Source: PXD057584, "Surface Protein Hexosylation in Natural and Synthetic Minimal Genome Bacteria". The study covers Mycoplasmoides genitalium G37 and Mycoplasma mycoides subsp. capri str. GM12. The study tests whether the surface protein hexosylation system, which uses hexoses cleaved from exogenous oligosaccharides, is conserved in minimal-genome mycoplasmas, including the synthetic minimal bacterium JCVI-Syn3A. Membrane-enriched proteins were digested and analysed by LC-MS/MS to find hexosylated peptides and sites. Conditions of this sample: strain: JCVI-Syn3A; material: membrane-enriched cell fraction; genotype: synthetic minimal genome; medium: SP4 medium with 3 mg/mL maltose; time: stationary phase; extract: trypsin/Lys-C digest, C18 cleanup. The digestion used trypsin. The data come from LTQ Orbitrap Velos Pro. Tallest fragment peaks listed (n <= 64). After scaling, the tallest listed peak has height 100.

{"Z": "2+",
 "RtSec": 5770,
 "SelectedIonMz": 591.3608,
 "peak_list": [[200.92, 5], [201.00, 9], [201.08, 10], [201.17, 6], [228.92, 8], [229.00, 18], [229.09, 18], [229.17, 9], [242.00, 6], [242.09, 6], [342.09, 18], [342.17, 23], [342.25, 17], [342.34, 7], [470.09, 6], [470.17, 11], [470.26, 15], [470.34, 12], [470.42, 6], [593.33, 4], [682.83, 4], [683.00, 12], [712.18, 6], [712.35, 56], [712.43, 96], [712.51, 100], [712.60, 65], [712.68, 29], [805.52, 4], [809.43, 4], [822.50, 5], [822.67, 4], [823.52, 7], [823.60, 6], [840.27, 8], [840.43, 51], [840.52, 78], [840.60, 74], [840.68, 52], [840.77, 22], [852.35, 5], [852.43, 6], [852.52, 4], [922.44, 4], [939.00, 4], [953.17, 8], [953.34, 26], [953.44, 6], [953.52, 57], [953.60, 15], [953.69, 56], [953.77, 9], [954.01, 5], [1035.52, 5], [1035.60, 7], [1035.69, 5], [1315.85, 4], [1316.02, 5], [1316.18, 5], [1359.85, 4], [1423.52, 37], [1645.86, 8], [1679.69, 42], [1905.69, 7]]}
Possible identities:
  DLIQPLEILK, probability 0.90
Monoisotopic mass: 1180.7067 Da | Precursor mass error: +0.3 ppm | Cleavages seen: 5 of 9 | Precursor neutral mass: 1180.707 Da | Residues the ladder does not order: D1-L2, P5-E7
What each peak is: 840.52 y7; 470.26 b4; 953.60 y8; 1035.60 b9; 822.50 y7-H2O; 809.43 b7